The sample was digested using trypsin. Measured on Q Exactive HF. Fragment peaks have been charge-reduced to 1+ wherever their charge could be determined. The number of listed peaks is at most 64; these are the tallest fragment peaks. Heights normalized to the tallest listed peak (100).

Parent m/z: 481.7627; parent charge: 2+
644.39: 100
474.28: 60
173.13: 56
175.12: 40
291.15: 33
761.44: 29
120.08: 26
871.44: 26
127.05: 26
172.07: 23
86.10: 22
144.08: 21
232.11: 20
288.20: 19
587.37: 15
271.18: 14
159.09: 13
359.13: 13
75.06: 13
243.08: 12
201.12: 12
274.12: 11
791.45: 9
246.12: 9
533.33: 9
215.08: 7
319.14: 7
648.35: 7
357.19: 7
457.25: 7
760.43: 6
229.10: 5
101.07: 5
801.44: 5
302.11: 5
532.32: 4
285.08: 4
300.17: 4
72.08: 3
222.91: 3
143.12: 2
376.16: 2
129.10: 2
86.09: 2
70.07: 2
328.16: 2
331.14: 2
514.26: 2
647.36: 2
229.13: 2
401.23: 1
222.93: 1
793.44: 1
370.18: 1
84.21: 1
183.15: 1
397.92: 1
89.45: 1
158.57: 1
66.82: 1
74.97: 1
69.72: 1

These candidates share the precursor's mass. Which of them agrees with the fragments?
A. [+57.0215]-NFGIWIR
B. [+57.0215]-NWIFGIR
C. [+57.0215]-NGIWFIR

Best fit: A

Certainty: 85%
Annotation:
86.10	Imm-L/I
120.08	Imm-F
144.08	a1
159.09	Imm-W
172.07	b1
175.12	y1
271.18	y2-NH3
288.20	y2
291.15	a2
300.17	internal IW
302.11	b2-NH3
319.14	b2
357.19	internal GIW
359.13	b3-NH3
376.16	b3
457.25	y3-NH3
474.28	y3
587.37	y4
644.39	y5
791.45	y6